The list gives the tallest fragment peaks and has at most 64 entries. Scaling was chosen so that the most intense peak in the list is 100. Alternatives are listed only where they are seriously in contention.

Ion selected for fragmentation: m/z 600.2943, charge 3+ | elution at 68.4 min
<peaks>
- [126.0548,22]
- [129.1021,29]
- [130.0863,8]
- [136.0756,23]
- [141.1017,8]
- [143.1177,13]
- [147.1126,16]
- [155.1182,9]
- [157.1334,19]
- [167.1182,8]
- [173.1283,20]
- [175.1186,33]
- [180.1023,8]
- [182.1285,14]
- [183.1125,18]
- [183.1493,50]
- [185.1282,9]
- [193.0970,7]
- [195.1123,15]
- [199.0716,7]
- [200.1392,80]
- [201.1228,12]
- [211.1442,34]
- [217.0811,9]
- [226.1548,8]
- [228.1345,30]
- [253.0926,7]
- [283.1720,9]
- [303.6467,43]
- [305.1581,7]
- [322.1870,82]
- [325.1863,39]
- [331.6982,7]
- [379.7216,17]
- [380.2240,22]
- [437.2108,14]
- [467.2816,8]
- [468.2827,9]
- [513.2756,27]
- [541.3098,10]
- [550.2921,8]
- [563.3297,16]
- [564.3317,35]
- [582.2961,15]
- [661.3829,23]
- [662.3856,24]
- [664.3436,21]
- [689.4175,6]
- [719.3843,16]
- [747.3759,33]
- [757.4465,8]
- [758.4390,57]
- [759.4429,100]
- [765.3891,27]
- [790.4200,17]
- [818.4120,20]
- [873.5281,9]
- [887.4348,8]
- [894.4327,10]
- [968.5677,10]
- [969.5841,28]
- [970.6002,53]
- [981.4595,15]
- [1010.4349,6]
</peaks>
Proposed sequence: RLQDSFASETNLDFR
Estimated probability: 99%
Other contenders: none in contention
Formula: C77H119N23O27; Monoisotopic mass: 1797.8646 Da; Precursor error: -1.9 ppm; Share of listed intensity explained: 26%; Cleavages seen: 10 of 14; Organism: Homo sapiens
Assignments:
<peaks>
- [126.0548,22] [?]
- [129.1021,29] [?]
- [130.0863,8] [?]
- [136.0756,23] [?]
- [141.1017,8] [?]
- [143.1177,13] [?]
- [147.1126,16] [?]
- [155.1182,9] [?]
- [157.1334,19] [?]
- [167.1182,8] [?]
- [173.1283,20] [?]
- [175.1186,33] [y1]
- [180.1023,8] [?]
- [182.1285,14] [?]
- [183.1125,18] [?]
- [183.1493,50] [?]
- [185.1282,9] [?]
- [193.0970,7] [?]
- [195.1123,15] [?]
- [199.0716,7] [?]
- [200.1392,80] [?]
- [201.1228,12] [?]
- [211.1442,34] [?]
- [217.0811,9] [?]
- [226.1548,8] [?]
- [228.1345,30] [?]
- [253.0926,7] [?]
- [283.1720,9] [?]
- [303.6467,43] [?]
- [305.1581,7] [y2-NH3]
- [322.1870,82] [y2]
- [325.1863,39] [?]
- [331.6982,7] [?]
- [379.7216,17] [?]
- [380.2240,22] [?]
- [437.2108,14] [y3]
- [467.2816,8] [?]
- [468.2827,9] [?]
- [513.2756,27] [b4]
- [541.3098,10] [?]
- [550.2921,8] [y4]
- [563.3297,16] [?]
- [564.3317,35] [?]
- [582.2961,15] [b5-H2O]
- [661.3829,23] [?]
- [662.3856,24] [?]
- [664.3436,21] [y5]
- [689.4175,6] [?]
- [719.3843,16] [a6]
- [747.3759,33] [b6]
- [757.4465,8] [?]
- [758.4390,57] [?]
- [759.4429,100] [?]
- [765.3891,27] [y6]
- [790.4200,17] [a7]
- [818.4120,20] [b7]
- [873.5281,9] [?]
- [887.4348,8] [b8-H2O]
- [894.4327,10] [y7]
- [968.5677,10] [?]
- [969.5841,28] [?]
- [970.6002,53] [?]
- [981.4595,15] [y8]
- [1010.4349,6] [?]
</peaks>

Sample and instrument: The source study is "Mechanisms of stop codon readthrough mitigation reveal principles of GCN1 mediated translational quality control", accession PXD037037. Species in the dataset: Caenorhabditis elegans and Homo sapiens. Proteolysis: trypsin. The instrument was Q Exactive HF, and the fragmentation method was HCD.